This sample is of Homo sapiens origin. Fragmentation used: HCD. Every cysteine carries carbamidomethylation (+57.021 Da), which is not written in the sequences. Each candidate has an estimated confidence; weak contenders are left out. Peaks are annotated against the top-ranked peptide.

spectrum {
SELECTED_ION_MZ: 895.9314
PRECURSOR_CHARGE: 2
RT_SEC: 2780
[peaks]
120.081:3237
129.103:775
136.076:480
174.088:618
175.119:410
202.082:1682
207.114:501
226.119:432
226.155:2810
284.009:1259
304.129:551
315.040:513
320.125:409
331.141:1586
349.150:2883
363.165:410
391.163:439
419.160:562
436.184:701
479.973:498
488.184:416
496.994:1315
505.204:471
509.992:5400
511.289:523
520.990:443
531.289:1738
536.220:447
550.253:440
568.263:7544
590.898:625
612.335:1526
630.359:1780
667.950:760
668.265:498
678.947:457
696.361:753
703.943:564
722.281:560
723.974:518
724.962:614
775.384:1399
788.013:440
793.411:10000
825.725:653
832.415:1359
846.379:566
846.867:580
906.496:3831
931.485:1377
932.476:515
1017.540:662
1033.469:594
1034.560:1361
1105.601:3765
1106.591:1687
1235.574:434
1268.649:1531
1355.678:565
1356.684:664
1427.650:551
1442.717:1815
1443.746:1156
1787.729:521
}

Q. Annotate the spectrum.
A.
120.081: imm(F)
136.076: imm(Y)
174.088: a2
202.082: b2
226.155: int. PK
331.141: b3-H2O
349.150: b3
363.165: int. YAQ
419.160: b4-NH3
436.184: b4
505.204: b5-H2O
511.289: int. PKPTS
550.253: y5-H2O
568.263: y5
612.335: int. PKPTST
668.265: b6-H2O
696.361: y6
793.411: y7
906.496: y8
1017.540: y9-NH3
1034.560: y9
1105.601: y10
1268.649: y11
1355.678: y12
1356.684: y12 iso1
1442.717: y13

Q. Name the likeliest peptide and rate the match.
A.
  NSFSSYAQLPKPTSTY (0.99)